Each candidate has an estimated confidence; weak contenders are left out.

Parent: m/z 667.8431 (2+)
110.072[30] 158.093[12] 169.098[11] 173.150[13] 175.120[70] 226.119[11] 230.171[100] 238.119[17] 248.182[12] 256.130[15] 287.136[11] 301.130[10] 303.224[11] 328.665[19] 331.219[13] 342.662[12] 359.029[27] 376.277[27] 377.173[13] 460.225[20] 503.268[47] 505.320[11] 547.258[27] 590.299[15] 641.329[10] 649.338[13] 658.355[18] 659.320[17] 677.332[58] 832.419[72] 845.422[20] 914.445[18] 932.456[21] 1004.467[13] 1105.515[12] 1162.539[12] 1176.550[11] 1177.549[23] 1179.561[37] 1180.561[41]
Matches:
1) (tmt)-TGN(deam)SSPASVER [confident]
Monoisotopic mass: 1333.6677 Da | From protein: Transport and Golgi organization protein 1 homolog (Mia3, Q8BI84) | Residues: 250-260 | Taxon: Mus musculus | Order not fixed by the main ion series: G2-N3, P6-A7, V9-E10
Peak identities:
- 158.093: y1-NH3
- 169.098: int. PA
- 175.120: y1
- 230.171: cleaved tag
- 238.119: int. SPA-H2O
- 256.130: int. SPA
- 287.136: y2-NH3
- 303.224: a1
- 331.219: b1
- 503.268: b3
- 590.299: b4
- 641.329: y6-NH3
- 649.338: a5
- 658.355: y6
- 677.332: b5
- 832.419: y8
- 845.422: b7
- 914.445: b8-H2O
- 932.456: b8
- 1004.467: y10

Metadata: Organism of origin: Mus musculus. The sample: strain: C57BL/6J; material: pancreatic islets.